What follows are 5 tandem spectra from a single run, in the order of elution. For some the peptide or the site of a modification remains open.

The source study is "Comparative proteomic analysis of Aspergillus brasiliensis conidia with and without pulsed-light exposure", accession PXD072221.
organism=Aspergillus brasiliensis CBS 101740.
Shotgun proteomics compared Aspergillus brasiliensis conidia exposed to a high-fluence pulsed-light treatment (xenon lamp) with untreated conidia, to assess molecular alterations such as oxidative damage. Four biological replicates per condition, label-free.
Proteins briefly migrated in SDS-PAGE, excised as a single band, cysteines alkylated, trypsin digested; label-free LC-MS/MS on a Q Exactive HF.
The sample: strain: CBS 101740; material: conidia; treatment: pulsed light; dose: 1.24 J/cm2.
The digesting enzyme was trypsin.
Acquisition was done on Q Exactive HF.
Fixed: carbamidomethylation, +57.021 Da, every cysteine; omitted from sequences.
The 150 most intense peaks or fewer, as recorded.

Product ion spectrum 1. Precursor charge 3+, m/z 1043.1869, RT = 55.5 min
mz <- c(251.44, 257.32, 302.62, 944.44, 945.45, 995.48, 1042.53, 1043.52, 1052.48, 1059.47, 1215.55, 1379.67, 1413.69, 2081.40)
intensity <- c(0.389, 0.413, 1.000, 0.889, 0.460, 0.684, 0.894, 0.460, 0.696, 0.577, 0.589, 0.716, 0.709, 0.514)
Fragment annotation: 944.44 (y7), 1059.47 (y8), 1215.55 (y10), 1413.69 (y12), 1052.48 (y18 2+), 945.45 (y7 isotope)
Call: AAPENSIILLHACAHNPTGVDPTQEQWR picked at isotope +2 [55%]; else AAPEN[+0.9840]SIILLHACAHNPTGVDPTQEQWR picked at isotope +1 [5%]
Either deamidation, or the instrument picked a heavier isotope.

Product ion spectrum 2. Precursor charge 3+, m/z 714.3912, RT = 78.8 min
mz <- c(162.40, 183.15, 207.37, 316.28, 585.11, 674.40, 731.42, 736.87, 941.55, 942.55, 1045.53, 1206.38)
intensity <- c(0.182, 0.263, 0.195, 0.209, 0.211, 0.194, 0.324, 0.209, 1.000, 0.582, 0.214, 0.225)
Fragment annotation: 674.40 (y6), 731.42 (y7), 941.55 (y9), 942.55 (y9 isotope)
Call: QGWKPDSLSTVPLGPFAALR picked at isotope +1 [60%]

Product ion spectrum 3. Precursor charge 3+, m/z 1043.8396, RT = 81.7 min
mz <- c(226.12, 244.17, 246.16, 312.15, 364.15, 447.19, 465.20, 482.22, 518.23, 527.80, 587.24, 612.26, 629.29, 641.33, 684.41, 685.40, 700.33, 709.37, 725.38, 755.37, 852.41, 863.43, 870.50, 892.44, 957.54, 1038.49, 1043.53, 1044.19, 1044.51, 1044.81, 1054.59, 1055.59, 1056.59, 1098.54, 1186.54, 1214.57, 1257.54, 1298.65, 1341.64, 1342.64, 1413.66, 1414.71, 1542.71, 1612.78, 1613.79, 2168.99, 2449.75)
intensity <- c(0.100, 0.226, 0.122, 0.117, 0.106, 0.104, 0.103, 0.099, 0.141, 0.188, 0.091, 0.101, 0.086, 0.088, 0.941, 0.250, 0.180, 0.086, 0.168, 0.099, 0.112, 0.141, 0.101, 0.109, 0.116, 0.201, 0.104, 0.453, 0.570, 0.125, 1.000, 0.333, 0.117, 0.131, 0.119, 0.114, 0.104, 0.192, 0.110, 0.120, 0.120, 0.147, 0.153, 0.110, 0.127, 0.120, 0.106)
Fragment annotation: 246.16 (y2), 684.41 (y6), 870.50 (y8), 957.54 (y9), 1054.59 (y10), 527.80 (y10 2+), 1298.65 (y12), 1413.66 (y13), 1612.78 (y15), 863.43 (y16 2+), 364.15 (b3), 465.20 (b4), 641.33 (y12-NH3 2+), 447.19 (b4-H2O), 518.23 (b5-H2O), 1257.54 (b12-NH3), 226.12 (internal PQ), 1055.59 (y10 isotope), 1056.59 (y10 2nd isotope), 1613.79 (y15 isotope)
Call: DTFTASLPQPTDELAQDDEPSSVPELVAR picked at isotope +1 [90%]
Matched intensity: 50%; Residues whose order the peaks leave open: D1-F3, A5-E13, A15-Q16, D18-E19, S22-V23, P24-V27, A28-R29

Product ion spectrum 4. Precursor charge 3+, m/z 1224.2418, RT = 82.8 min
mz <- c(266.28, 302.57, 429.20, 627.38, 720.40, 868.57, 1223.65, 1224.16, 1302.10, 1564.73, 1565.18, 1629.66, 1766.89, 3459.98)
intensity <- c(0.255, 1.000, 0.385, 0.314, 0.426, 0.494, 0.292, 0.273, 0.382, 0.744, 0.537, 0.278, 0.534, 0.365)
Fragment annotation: 627.38 (y5), 868.57 (y7), 1766.89 (y15), 1302.10 (y22 2+), 1564.73 (y27 2+), 429.20 (b4)
Call: GLEEIPEGQ[+0.9840]IESNYDEVTDSFDSMDLKPELLR picked at isotope +1 [45%]; else GLEEIPEGQIESNYDEVTDSFDSMDLKPELLR picked at isotope +2 [10%]; else GLEEIPEGQIESN[+0.9840]YDEVTDSFDSMDLKPELLR picked at isotope +1 [5%]
Either deamidation, or the instrument picked a heavier isotope.

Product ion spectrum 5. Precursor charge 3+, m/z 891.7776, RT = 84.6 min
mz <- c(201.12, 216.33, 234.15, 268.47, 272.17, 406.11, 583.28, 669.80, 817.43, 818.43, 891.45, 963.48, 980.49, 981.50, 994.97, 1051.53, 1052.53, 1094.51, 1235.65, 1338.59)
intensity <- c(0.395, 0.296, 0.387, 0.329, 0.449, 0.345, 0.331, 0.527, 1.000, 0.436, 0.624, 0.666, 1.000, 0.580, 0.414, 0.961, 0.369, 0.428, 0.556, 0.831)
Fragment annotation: 272.17 (y2), 817.43 (y7), 980.49 (y8), 1051.53 (y9), 1235.65 (y11), 963.48 (b9), 1338.59 (b12), 669.80 (b12 2+), 891.45 (p 3+), 818.43 (y7 isotope), 981.50 (y8 isotope), 1052.53 (y9 isotope)
Call: ADVLHQADIMEDVAIAYGFNNLPR picked at isotope +1 [90%]
Matched intensity: 73%; Residues whose order the peaks leave open: A1-I9, M10-D12, A14-I15, G18-L22, P23-R24